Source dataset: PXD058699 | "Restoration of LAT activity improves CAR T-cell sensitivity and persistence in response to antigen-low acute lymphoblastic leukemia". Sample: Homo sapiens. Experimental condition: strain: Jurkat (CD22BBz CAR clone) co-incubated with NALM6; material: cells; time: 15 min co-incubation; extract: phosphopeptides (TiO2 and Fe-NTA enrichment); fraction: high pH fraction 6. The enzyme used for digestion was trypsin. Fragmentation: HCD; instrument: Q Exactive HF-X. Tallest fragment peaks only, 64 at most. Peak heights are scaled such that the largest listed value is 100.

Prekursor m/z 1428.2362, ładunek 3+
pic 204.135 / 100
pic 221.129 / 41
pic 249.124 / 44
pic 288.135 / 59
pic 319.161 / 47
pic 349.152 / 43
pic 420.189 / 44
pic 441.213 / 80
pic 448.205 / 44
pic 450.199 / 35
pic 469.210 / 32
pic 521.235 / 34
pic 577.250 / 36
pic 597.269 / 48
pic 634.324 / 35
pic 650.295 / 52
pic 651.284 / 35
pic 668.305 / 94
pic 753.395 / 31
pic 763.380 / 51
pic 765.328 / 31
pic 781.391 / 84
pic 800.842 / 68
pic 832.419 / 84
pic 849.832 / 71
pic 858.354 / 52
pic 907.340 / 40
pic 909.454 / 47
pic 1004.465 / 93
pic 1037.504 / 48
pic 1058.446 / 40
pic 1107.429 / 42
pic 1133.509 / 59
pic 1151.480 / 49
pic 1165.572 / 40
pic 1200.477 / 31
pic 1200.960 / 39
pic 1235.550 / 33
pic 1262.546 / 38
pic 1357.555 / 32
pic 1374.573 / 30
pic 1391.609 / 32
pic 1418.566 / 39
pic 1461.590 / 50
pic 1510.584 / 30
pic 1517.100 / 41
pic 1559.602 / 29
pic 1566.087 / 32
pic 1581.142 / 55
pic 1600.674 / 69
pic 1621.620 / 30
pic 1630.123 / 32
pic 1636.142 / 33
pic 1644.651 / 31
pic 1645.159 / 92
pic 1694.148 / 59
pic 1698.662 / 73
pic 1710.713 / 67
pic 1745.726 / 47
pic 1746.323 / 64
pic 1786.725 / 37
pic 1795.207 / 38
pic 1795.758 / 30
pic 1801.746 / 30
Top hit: FTGYQAIQQQSSSETEGEGGNTADAS[Phospho]S[Phospho]EEEGDRVEEDGK
Conf.: probable
Molecular formula: C165H254N48O82P2 | Monoisotopic mass: 4281.6656 Da | Precursor error: +4.9 ppm | Intensity explained: 56% | Cleavages seen: 17 of 38 | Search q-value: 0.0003 | Protein: Hepatoma-derived growth factor-related protein 3 (HDGFL3, Q9Y3E1) | Stretches of unproven order: F1-T2, G3-Y4, S11-S27, G31-D32, R33-V34, G38-K39
Peak identities:
pic 204.135 / 100 [y2]
pic 221.129 / 41 [a2]
pic 249.124 / 44 [b2]
pic 288.135 / 59 [b3-18]
pic 319.161 / 47 [y3]
pic 349.152 / 43 [int GYQ]
pic 420.189 / 44 [int GYQA]
pic 441.213 / 80 [a4]
pic 448.205 / 44 [y4]
pic 450.199 / 35 [int TGYQ]
pic 469.210 / 32 [b4]
pic 521.235 / 34 [?]
pic 577.250 / 36 [y5]
pic 597.269 / 48 [b5]
pic 634.324 / 35 [?]
pic 650.295 / 52 [b6-18]
pic 651.284 / 35 [b6-17]
pic 668.305 / 94 [b6]
pic 753.395 / 31 [a7]
pic 763.380 / 51 [b7-18]
pic 765.328 / 31 [?]
pic 781.391 / 84 [b7]
pic 800.842 / 68 [?]
pic 832.419 / 84 [y7]
pic 849.832 / 71 [y15-98(2+)]
pic 858.354 / 52 [?]
pic 907.340 / 40 [y16-98(2+)]
pic 909.454 / 47 [b8]
pic 1004.465 / 93 [y9]
pic 1037.504 / 48 [b9]
pic 1058.446 / 40 [?]
pic 1107.429 / 42 [y21-98(2+)]
pic 1133.509 / 59 [y10]
pic 1151.480 / 49 [?]
pic 1165.572 / 40 [b10]
pic 1200.477 / 31 [?]
pic 1200.960 / 39 [?]
pic 1235.550 / 33 [?]
pic 1262.546 / 38 [y11]
pic 1357.555 / 32 [?]
pic 1374.573 / 30 [y12-17]
pic 1391.609 / 32 [y12]
pic 1418.566 / 39 [?]
pic 1461.590 / 50 [?]
pic 1510.584 / 30 [y29-98(2+)]
pic 1517.100 / 41 [?]
pic 1559.602 / 29 [?]
pic 1566.087 / 32 [?]
pic 1581.142 / 55 [?]
pic 1600.674 / 69 [?]
pic 1621.620 / 30 [?]
pic 1630.123 / 32 [?]
pic 1636.142 / 33 [?]
pic 1644.651 / 31 [?]
pic 1645.159 / 92 [?]
pic 1694.148 / 59 [?]
pic 1698.662 / 73 [y15-98]
pic 1710.713 / 67 [?]
pic 1745.726 / 47 [?]
pic 1746.323 / 64 [?]
pic 1786.725 / 37 [?]
pic 1795.207 / 38 [?]
pic 1795.758 / 30 [?]
pic 1801.746 / 30 [?]